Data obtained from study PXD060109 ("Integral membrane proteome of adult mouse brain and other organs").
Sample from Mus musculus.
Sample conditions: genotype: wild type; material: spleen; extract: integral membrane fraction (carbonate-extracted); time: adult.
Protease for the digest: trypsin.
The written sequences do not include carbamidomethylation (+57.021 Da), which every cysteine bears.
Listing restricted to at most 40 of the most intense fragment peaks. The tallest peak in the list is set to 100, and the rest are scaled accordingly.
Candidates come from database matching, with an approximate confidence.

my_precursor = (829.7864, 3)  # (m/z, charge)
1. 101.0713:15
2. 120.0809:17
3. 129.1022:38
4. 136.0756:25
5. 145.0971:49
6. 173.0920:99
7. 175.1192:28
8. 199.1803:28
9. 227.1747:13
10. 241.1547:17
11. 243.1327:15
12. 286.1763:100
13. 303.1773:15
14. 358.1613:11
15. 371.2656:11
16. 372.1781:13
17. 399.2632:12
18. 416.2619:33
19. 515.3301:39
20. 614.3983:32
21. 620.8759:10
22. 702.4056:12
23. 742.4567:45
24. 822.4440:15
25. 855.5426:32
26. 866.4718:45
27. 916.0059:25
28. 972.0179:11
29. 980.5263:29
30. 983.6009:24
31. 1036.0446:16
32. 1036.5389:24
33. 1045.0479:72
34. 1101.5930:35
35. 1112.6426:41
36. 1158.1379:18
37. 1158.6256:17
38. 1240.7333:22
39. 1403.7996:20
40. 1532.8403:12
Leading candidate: TALIEEVAQEYKEQLQVVLQR (prob. 99%)
Modified residues: none | Monoisotopic mass: 2486.3381 Da | Mass error: -0.3 ppm | Explained intensity: 92% | Bonds covered: 18 of 20 | Observed mass: 2486.337 Da
Assigned peaks: 101.0713 -> imm. Q, 136.0756 -> imm. Y, 145.0971 -> a2, 173.0920 -> b2, 175.1192 -> y1, 199.1803 -> int(LI-CO), 227.1747 -> int(LI), 243.1327 -> int(IE), 286.1763 -> b3, 303.1773 -> y2, 358.1613 -> int(EEV), 371.2656 -> a4, 372.1781 -> int(IEE), 399.2632 -> b4, 416.2619 -> y3, 515.3301 -> y4, 614.3983 -> y5, 620.8759 -> y10++, 702.4056 -> y11++, 742.4567 -> y6, 822.4440 -> y13-NH3++, 855.5426 -> y7, 866.4718 -> y14++, 916.0059 -> y15++, 972.0179 -> y16-NH3++, 980.5263 -> y16++, 983.6009 -> y8, 1036.0446 -> y17-H2O++, 1036.5389 -> b18++, 1045.0479 -> y17++, 1101.5930 -> y18++, 1112.6426 -> y9, 1158.1379 -> y19++, 1240.7333 -> y10, 1403.7996 -> y11, 1532.8403 -> y12